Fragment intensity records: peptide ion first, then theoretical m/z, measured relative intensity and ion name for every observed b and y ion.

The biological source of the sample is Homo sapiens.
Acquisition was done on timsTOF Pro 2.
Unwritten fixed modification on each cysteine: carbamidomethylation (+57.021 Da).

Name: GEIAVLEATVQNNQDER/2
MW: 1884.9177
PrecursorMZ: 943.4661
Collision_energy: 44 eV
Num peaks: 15
300.155 52 b3
371.193 69 b4
419.188 52 y3
470.261 34 b5
583.345 48 b6
661.290 73 y5
712.388 71 b7
775.333 58 y6
783.425 49 b8
884.472 66 b9
903.391 67 y7
1002.460 55 y8
1103.508 100 y9
1174.545 91 y10
1303.587 58 y11

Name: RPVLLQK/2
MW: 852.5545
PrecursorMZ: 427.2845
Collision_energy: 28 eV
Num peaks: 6
254.161 100 b2
275.171 33 y2
353.230 72 b3
466.314 93 b4
579.398 74 b5
707.456 70 b6

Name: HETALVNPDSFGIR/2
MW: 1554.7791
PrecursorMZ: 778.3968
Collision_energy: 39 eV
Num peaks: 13
288.203 51 y2
439.194 49 b4
552.278 100 b5
579.325 68 y5
651.346 60 b6
791.405 37 y7
905.448 32 y8
1004.516 16 y9
1064.501 39 b10
1117.600 41 y10
1188.637 46 y11
1211.569 40 b11
1289.685 36 y12

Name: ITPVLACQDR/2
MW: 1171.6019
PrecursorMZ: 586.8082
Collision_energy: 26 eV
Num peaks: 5
290.146 30 y2
418.204 44 y3
649.272 30 y5
762.356 62 y6
861.425 100 y7

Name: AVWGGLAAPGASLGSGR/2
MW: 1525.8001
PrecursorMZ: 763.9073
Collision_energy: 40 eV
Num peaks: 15
376.194 33 y4
414.214 38 b4
471.235 33 b5
576.310 28 y6
584.319 35 b6
647.347 32 y7
655.356 22 b7
704.369 18 y8
726.393 29 b8
801.421 100 y9
872.458 39 y10
943.496 47 y11
1056.580 33 y12
1113.601 43 y13
1170.623 23 y14

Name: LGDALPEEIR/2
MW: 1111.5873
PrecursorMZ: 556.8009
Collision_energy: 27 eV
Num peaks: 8
288.203 51 y2
417.246 41 y3
546.288 100 y4
567.314 66 b6
696.356 26 b7
825.399 52 b8
938.483 19 b9
999.511 26 y9

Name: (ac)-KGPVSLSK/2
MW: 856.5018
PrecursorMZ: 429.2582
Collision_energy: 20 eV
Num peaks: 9
228.134 47 b2
234.145 24 y2
347.229 27 y3
424.255 30 b4
434.261 26 y4
511.287 41 b5
624.372 22 b6
630.382 100 y6
711.404 26 b7

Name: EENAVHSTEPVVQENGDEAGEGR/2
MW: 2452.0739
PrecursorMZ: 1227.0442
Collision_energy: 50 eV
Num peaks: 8
444.173 71 b4
680.300 64 b6
767.332 42 b7
790.333 100 y8
868.380 82 b8
904.375 57 y9
1193.543 89 b11
1420.670 38 b13

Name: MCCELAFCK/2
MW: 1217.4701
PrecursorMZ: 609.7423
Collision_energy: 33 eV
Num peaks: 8
307.143 30 y2
454.212 64 y3
525.249 79 y4
581.152 43 b4
638.333 40 y5
767.376 34 y6
927.406 100 y7
1087.437 38 y8

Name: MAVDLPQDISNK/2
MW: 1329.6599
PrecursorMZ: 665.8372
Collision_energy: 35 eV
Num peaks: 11
348.188 100 y3
417.180 50 b4
576.299 49 y5
627.317 46 b6
704.357 45 y6
755.376 30 b7
801.410 92 y7
914.494 41 y8
1029.521 49 y9
1128.589 22 y10
1199.627 22 y11

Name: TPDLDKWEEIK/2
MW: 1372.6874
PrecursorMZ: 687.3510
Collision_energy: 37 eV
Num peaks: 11
314.135 48 b3
389.239 66 y3
518.282 46 y4
542.246 41 b5
704.361 48 y5
832.456 100 y6
856.420 25 b7
947.483 47 y7
985.463 42 b8
1060.567 6 y8
1175.594 12 y9

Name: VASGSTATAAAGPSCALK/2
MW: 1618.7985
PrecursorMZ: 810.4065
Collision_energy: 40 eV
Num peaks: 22
260.197 41 y2
331.234 47 y3
402.198 21 b5
491.265 29 y4
574.283 21 b7
578.297 10 y5
675.331 6 b8
675.349 54 y6
732.371 100 y7
746.368 13 b9
803.408 59 y8
817.405 37 b10
874.445 62 y9
888.442 25 b11
945.464 32 b12
945.482 20 y10
1046.530 34 y11
1117.567 28 y12
1218.615 29 y13
1289.579 13 b15
1305.647 34 y14
1360.616 39 b16